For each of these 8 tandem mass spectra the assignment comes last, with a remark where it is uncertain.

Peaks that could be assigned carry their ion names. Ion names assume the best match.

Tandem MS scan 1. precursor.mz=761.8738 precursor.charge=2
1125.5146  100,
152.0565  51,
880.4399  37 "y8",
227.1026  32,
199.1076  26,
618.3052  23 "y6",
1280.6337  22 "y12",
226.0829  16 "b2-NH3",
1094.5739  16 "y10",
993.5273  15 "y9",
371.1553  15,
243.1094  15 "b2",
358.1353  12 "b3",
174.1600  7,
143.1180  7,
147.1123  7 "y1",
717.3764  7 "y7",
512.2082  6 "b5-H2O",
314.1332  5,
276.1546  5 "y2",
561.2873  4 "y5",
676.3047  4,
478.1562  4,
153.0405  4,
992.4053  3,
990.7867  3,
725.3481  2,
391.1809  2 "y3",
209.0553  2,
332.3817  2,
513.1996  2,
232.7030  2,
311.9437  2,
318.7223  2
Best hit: NQDATIYVGGLDEK
Est. probability: 0.99
Alternative assignments: none in contention
Molecular formula: C65H103N17O25 | Explained intensity: 41% | Bonds covered: 11 of 13 | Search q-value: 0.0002 | Order not fixed by the main ion series: N1-Q2, G10-L11

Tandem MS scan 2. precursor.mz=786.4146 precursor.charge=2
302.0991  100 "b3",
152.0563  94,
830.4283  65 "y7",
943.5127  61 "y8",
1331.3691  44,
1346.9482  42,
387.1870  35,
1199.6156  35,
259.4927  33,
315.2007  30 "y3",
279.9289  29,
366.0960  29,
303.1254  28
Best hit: DEGITILNMNRPAK
Est. probability: 0.90
Alternative assignments: none in contention
Molecular formula: C66H114N20O22S | Explained intensity: 41% | Bonds covered: 4 of 13 | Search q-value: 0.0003 | Order not fixed by the main ion series: D1-G3, I4-I6, N8-R11, P12-K14

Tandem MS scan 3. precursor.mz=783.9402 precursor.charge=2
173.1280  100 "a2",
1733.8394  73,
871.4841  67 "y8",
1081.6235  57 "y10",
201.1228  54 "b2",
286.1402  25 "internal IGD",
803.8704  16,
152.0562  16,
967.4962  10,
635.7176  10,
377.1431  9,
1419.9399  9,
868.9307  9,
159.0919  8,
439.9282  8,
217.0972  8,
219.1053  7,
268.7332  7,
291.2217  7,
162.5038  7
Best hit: SIIGDPIPAISLNEK
Est. probability: 0.60
Alternative assignments: none in contention

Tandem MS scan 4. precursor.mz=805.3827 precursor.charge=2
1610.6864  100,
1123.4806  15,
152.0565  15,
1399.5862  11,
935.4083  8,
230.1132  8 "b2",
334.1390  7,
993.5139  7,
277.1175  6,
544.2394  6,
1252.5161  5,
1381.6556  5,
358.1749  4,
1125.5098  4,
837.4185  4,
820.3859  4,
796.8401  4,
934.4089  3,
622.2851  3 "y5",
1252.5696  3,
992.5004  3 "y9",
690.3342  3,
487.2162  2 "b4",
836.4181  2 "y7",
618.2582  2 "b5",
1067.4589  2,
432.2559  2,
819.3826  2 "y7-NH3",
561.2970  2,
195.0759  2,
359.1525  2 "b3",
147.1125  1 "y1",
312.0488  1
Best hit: TQEQMGVTISDC(+57.02)IK
Est. probability: 0.90
Alternative assignments: none in contention
Molecular formula: C65H112N18O25S2 | Explained intensity: 10% | Bonds covered: 7 of 13 | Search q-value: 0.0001 | Order not fixed by the main ion series: T1-Q2, G6-V7, T8-I9, S10-I13

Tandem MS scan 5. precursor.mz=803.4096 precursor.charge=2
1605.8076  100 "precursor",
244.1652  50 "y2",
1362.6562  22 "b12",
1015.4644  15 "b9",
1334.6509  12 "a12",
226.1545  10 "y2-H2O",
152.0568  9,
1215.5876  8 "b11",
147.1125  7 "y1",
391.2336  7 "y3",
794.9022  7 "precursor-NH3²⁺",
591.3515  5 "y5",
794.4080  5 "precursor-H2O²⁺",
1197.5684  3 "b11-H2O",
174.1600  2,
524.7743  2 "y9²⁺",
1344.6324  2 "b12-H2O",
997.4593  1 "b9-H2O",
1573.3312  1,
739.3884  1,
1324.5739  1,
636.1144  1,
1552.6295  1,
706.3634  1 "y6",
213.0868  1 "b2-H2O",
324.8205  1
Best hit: ETLVDRADDLSFPK
Est. probability: 0.90
Alternative assignments: none in contention
Molecular formula: C70H112N18O25 | Explained intensity: 93% | Bonds covered: 6 of 13 | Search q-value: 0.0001 | Order not fixed by the main ion series: E1-D5, R6-D8, L10-S11

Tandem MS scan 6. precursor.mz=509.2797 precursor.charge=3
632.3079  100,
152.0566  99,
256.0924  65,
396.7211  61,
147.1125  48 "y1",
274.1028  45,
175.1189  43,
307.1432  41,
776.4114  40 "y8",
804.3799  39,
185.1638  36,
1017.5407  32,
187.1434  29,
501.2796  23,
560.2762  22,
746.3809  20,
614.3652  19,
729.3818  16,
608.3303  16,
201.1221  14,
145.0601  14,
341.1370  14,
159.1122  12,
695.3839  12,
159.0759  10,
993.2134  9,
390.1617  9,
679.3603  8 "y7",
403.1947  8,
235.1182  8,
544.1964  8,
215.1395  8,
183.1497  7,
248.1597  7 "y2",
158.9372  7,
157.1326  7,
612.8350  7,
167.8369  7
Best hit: AAPAPTVAAPASSSVTK
Est. probability: 0.90
Alternative assignments: none in contention
Molecular formula: C66H112N18O23 | Explained intensity: 11% | Bonds covered: 4 of 16 | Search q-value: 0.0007 | Order not fixed by the main ion series: A1-A9, A11-V15

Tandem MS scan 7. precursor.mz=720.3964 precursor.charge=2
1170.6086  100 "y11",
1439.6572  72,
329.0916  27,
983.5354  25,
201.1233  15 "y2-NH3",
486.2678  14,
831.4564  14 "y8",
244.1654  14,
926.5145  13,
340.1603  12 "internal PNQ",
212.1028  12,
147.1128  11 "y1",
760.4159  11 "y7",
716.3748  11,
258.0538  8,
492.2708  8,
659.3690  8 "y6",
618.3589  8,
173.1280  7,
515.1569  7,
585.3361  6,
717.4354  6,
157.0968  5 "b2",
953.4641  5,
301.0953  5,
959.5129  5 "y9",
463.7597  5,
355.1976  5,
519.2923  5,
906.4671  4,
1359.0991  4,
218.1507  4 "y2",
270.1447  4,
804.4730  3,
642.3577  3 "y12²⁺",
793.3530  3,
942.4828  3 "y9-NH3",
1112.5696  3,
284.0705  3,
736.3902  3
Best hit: GVIPNQATAEQIAK
Est. probability: 0.99
Alternative assignments: none in contention
Molecular formula: C62H106N18O21 | Explained intensity: 40% | Bonds covered: 8 of 13 | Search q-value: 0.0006 | Order not fixed by the main ion series: G1-V2, P4-N5, A9-I12

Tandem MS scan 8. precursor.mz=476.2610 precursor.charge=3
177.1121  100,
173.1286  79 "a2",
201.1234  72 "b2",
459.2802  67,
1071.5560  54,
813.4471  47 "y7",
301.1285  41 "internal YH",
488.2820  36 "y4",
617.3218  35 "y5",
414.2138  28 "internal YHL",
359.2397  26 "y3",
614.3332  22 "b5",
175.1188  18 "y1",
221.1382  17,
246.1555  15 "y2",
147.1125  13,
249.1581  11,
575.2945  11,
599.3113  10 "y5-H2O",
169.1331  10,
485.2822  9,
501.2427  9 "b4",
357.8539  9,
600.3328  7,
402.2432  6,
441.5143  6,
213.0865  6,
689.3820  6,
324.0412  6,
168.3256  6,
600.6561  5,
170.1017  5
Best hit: TVYHLPVEELAR
Est. probability: 0.99
Alternative assignments: none in contention
Molecular formula: C65H103N17O19 | Explained intensity: 55% | Bonds covered: 8 of 11 | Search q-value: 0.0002 | Order not fixed by the main ion series: T1-V2, Y3-H4, P6-V7

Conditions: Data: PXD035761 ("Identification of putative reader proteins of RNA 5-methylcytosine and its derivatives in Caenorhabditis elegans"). The analysed material came from Caenorhabditis elegans. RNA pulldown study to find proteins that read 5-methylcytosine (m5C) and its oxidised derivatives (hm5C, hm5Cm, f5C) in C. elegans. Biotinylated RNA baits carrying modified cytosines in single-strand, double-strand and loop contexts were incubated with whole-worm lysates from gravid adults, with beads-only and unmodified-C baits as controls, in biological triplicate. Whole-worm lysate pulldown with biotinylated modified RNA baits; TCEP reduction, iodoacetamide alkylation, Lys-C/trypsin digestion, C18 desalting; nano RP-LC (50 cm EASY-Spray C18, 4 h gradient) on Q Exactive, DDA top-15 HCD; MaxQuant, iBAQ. Proteins were cut into peptides with trypsin. These spectra were measured on Q Exactive. Processing: isotope clusters collapsed and converted to charge 1; other peaks left as measured.